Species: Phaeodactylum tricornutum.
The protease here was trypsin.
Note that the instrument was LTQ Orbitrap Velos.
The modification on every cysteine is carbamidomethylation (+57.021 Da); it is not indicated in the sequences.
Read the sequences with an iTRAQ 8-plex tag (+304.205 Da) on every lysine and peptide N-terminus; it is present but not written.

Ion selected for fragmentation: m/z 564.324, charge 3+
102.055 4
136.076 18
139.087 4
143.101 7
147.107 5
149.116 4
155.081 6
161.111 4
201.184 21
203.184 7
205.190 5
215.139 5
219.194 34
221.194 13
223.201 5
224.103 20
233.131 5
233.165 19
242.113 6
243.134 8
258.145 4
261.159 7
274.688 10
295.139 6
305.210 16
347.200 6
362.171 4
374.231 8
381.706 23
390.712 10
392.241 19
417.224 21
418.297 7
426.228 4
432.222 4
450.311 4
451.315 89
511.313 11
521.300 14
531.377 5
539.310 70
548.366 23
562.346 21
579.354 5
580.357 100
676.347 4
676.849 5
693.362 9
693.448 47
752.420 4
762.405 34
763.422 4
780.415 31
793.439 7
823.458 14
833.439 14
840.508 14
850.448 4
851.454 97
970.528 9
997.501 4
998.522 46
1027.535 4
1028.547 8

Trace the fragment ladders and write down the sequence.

The precursor is at m/z 564.324, its charge is 3+, and its neutral mass is 1689.950 Da.

y ladder (C-terminus first), start = water + proton (19.018):
y1 451.315: +432.297 = K(+304.21)
y2 580.357: +129.042 = E
y4 840.508: +260.151 = maybe F + L/I; order not shown
MH+ exceeds the last y ion by 850.45, corresponding to a stretch of undetermined residues

The b ions, taken from the N-terminus, build up from a proton (1.007):
b1 392.241: +391.234 = S with the terminal +304.21
b2 539.310: +147.069 = F
b? 780.415: +241.105 = a stretch of undetermined residues
b? 851.454: +71.039 = A
b? 998.522: +147.068 = F
From: last b ion; to: whole peptide (MH+ - H2O); difference: 674.42 = a stretch of undetermined residues

Between the cleavages of b 998.522 and y 580.357, by the precursor mass: 113.09 = L/I

Sequence with mass gaps: SF[241.105 Da]AFLEK. Leu and Ile weigh the same, so both are written L.

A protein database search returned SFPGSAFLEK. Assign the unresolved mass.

241.105: PGS, 241.106 by calculation
The whole peptide comes to 1689.955 Da, against 1689.950 measured.

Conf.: 0.99
What each peak is: {"102.06": "imm E", "155.08": "internal PG", "215.14": "internal LE-28", "224.10": "internal PGS-18", "233.17": "internal FL-28", "242.11": "internal PGS", "243.13": "internal LE", "261.16": "internal FL", "305.21": "tag ion", "392.24": "b1", "451.32": "y1", "511.31": "a2", "521.30": "b2-18", "539.31": "b2", "562.35": "y2-18", "580.36": "y2", "752.42": "a5", "762.41": "b5-18", "780.42": "b5", "823.46": "a6", "833.44": "b6-18", "840.51": "y4", "851.45": "b6", "970.53": "a7", "998.52": "b7"}